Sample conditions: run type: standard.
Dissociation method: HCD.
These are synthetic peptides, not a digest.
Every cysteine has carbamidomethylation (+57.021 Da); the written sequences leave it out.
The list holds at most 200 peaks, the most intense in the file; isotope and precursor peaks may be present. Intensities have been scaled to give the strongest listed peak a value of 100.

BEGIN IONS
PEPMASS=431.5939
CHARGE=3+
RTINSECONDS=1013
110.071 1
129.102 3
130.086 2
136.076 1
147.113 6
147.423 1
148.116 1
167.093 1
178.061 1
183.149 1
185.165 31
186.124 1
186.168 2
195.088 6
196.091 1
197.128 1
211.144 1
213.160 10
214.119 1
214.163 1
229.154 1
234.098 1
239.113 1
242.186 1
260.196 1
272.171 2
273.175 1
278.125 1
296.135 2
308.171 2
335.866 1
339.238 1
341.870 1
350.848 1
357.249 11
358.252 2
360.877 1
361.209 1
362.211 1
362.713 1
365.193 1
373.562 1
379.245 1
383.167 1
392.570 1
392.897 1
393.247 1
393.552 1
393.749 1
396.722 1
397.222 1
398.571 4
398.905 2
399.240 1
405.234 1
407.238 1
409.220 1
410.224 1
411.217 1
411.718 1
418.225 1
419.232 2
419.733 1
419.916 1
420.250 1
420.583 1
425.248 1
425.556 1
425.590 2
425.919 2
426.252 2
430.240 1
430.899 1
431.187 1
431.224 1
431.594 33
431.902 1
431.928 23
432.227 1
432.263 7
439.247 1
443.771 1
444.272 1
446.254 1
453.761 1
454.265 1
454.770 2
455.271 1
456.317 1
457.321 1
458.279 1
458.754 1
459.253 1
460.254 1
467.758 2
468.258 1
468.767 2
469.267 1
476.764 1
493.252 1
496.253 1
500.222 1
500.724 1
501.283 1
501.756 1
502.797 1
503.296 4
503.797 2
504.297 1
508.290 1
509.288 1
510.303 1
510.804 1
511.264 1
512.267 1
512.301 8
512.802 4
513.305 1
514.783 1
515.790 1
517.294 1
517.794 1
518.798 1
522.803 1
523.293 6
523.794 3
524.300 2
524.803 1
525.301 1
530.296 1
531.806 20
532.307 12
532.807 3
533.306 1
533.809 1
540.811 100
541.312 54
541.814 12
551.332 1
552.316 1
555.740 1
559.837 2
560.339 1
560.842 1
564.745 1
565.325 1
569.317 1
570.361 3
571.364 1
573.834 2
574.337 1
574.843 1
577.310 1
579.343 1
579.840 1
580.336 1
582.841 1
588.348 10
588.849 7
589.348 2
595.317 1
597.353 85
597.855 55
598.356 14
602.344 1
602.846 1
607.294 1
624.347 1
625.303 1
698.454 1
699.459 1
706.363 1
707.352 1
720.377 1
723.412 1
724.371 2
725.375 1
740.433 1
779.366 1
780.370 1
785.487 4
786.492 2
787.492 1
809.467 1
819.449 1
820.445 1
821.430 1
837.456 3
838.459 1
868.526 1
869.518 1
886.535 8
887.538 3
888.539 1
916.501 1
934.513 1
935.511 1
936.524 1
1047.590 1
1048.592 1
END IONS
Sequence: VLGHTSKNVPLK (confidence 99%)
Modifications: none
Elemental formula: C58H101N17O16
Observed mass: 1291.760 Da
Order taken from the database: none
Peak identities: y10++ at 540.811; y11++ at 597.353; y11++ isotope at 597.855; y10++ isotope at 541.312; precursor+++ at 431.594; a2 at 185.165; precursor+++ isotope at 431.928; y10-H2O++ at 531.806; y11++ 2nd isotope at 598.356; y10++ 2nd isotope at 541.814; y10-H2O++ isotope at 532.307; y3 at 357.249; y11-H2O++ at 588.348; b2 at 213.160; y9++ at 512.301; y8 at 886.535; y11-H2O++ isotope at 588.849; precursor+++ 2nd isotope at 432.263; int. GH at 195.088; y1 at 147.113; y9++ isotope at 512.802; y11+++ at 398.571; y7 at 785.487; y9-H2O++ at 503.296; y1-H2O at 129.102; y8 isotope at 887.538; y10-H2O++ 2nd isotope at 532.807; b8 at 837.456; y5 at 570.361; precursor-NH3+++ at 425.919; y1-NH3 at 130.086; y11+++ isotope at 398.905; a2 isotope at 186.168; b11++ at 573.834; int. GHT at 296.135; y9-H2O++ isotope at 503.797; precursor-H2O+++ at 425.590; y3 isotope at 358.252; int. LGH at 308.171; b8++ at 419.232; y7 isotope at 786.492; precursor-NH3+++ isotope at 426.252; y11-H2O++ 2nd isotope at 589.348; y4 at 456.317; y8++ at 443.771; y10+++ at 360.877; b10++ at 517.294; b11++ isotope at 574.337; b8 isotope at 838.459; int. PL at 211.144; y5 isotope at 571.364; int. TSKN at 431.224; y6 at 698.454; y2 at 260.196; int. GH-CO at 167.093; imm. H at 110.071; y8++ isotope at 444.272; y9++ 2nd isotope at 513.305; b4 at 407.238; int. LGHT at 409.220; y10+++ isotope at 361.209; b9 at 936.524; y7++ at 393.247; int. PL-CO at 183.149; b7 at 723.412; y8 2nd isotope at 888.539; b2 isotope at 214.163; int. NV-CO at 186.124; b5 at 508.290; b10++ isotope at 517.794; y11+++ 2nd isotope at 399.240; int. GHT-H2O at 278.125; y10-H2O++ 3rd isotope at 533.306; b9-NH3++ at 460.254; y3-H2O at 339.238; b8-H2O at 819.449; y8-H2O at 868.526; b8++ isotope at 419.733; y9+++ at 341.870; b11-NH3++ at 565.325; y6 isotope at 699.459; b6-H2O at 577.310; int. NV at 214.119; b6 at 595.317; int. LGHT isotope at 410.224; int. VP at 197.128; int. HT at 239.113; y4 isotope at 457.321; int. GH isotope at 196.091; y9-H2O++ 2nd isotope at 504.297; a4 at 379.245; y7++ isotope at 393.749; b11++ 2nd isotope at 574.843; y7 2nd isotope at 787.492; a3 at 242.186; int. GHTS at 383.167; a8 at 809.467; y1 isotope at 148.116